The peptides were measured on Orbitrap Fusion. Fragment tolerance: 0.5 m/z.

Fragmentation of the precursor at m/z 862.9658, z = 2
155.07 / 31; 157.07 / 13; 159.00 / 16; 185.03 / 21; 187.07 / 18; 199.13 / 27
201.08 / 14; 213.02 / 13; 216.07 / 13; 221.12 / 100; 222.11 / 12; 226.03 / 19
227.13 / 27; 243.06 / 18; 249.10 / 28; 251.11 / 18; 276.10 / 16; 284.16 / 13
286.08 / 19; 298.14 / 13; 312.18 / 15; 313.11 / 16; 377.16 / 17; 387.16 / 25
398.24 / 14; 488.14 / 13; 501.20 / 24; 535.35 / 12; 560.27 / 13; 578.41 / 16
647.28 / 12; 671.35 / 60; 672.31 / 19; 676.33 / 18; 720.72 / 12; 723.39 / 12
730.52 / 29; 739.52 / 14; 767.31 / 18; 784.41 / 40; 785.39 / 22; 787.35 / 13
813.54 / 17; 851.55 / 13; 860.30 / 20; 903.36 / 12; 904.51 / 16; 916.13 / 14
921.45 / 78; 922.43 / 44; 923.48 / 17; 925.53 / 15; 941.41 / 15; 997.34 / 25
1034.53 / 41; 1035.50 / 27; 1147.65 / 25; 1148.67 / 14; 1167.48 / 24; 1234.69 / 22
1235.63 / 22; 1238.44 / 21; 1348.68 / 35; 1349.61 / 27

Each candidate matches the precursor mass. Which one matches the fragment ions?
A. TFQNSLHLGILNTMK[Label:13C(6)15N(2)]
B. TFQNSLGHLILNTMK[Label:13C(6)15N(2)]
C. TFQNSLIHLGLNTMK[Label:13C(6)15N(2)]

C, i.e. TFQNSLIHLGLNTMK[Label:13C(6)15N(2)]. Matched b and y ions by option: 14 for A, 12 for B and 16 for C.

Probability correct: 0.99
Ions assigned: y1 (155.07) | a2 (221.12) | b2 (249.10) | y2 (286.08) | b3 (377.16) | y3 (387.16) | y4 (501.20) | b5-H2O (560.27) | y6 (671.35) | y6+i (672.31) | y7 (784.41) | y7+i (785.39) | b7-NH3 (787.35) | y8 (921.45) | y8+i (922.43) | b8 (941.41) | y9 (1034.53) | y9+i (1035.50) | y10 (1147.65) | y10+i (1148.67) | y11 (1234.69) | y11+i (1235.63) | y12 (1348.68) | y12+i (1349.61)